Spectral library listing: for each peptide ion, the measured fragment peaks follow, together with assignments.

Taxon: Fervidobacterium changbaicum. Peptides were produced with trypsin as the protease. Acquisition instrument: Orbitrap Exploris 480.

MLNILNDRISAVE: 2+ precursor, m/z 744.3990
120.081 : 247; 129.102 : 159; 136.075 : 206
143.118 : 163 [int AV-CO]; 147.113 : 82; 148.061 : 199 [y1]
171.113 : 96 [int AV]; 172.115 : 195; 183.148 : 86
200.139 : 244 [int LN-CO]; 217.081 : 105; 217.136 : 833 [a2]
219.133 : 95; 226.538 : 631; 226.569 : 485
228.134 : 199 [int LN]; 235.109 : 101; 237.123 : 97
245.131 : 424 [b2]; 247.130 : 215 [y2]; 249.159 : 98
265.119 : 98; 318.143 : 228; 336.155 : 160
341.219 : 86 [int LNI]; 359.173 : 790 [b3]; 444.262 : 107 [a4]
472.251 : 124 [b4]; 481.207 : 130; 674.381 : 100 [y6]
762.388 : 67; 789.400 : 80 [y7]; 903.450 : 595 [y8]
997.535 : 170; 1016.535 : 999 [y9]; 1129.607 : 312 [y10]
1213.663 : 164 [a11]; 1226.632 : 94 [y11-NH3]; 1241.662 : 217 [b11]
1243.662 : 526 [y11]
Reliability: very strong, 99%

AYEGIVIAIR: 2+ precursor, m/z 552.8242
120.080 : 500; 129.066 : 140; 129.102 : 176
130.049 : 49; 133.043 : 378; 136.075 : 903 [imm Y]
143.118 : 56; 157.134 : 65 [int IA-CO]; 159.091 : 45
175.119 : 216 [y1]; 181.060 : 128; 183.149 : 113
185.129 : 63 [int IA]; 187.072 : 53 [int EG]; 201.124 : 62
207.113 : 999 [a2]; 211.144 : 55; 215.138 : 49
226.118 : 63; 226.533 : 98; 226.564 : 245
235.107 : 387 [b2]; 244.075 : 57; 265.118 : 73 [int YE-CO]
271.177 : 49 [y2-NH3]; 272.070 : 301; 276.101 : 47
280.110 : 144; 293.113 : 73 [int YE]; 300.155 : 51 [int EGI]
308.107 : 73; 359.241 : 158 [y3]; 423.131 : 148
472.323 : 259 [y4]; 571.392 : 525 [y5]; 684.471 : 122 [y6]
741.496 : 661 [y7]; 745.388 : 47; 852.530 : 59 [y8-H2O]
870.540 : 688 [y8]
Reliability: very strong, 99%